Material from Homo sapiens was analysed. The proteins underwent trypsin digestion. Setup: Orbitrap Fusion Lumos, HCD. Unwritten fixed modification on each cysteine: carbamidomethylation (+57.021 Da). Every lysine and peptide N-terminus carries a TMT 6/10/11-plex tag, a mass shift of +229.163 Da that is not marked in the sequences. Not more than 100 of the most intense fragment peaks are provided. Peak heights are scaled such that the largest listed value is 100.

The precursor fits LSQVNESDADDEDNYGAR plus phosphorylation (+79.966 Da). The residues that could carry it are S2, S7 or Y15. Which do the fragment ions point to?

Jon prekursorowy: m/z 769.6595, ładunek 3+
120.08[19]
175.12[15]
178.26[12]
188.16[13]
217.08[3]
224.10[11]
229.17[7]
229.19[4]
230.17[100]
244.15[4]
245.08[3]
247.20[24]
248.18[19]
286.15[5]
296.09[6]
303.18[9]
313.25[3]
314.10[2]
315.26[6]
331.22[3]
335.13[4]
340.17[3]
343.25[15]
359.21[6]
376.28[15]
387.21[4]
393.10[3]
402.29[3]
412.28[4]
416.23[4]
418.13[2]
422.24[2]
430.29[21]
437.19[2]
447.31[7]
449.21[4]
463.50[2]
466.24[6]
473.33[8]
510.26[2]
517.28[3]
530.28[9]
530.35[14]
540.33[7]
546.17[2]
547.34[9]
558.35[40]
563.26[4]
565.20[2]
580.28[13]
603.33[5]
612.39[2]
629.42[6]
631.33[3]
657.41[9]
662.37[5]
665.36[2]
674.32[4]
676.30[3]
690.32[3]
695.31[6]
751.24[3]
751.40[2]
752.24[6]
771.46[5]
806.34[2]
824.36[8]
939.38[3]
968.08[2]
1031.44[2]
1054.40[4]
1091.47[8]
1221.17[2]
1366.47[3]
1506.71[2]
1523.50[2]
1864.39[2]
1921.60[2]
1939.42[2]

Modification site S7, peptide LSQVNES(ph)DADDEDNYGAR. The ion evidence from b2 at 430.29, b3 at 558.35 and b4 at 657.41 matches a modified S7 and not a modification on S2. Modification at S7 explains y5 at 580.28, y6 at 695.31 and y7 at 824.36; modification at Y15 does not.

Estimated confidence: secure, 99%
Fragment annotation: y1 (175.12), whole tag (230.17), y3-NH3 (286.15), y3 (303.18), a1 (315.26), NYG internal (335.13), b1 (343.25), a2 (402.29), b2-H2O (412.28), b2 (430.29), y4-NH3 (449.21), y4 (466.24), a3 (530.35), b3-H2O (540.33), b3 (558.35), y5-NH3 (563.26), y5 (580.28), a4 (629.42), b4 (657.41), y6 (695.31), b5 (771.46), y7-H2O (806.34), y7 (824.36), y8 (939.38), y9 (1054.40)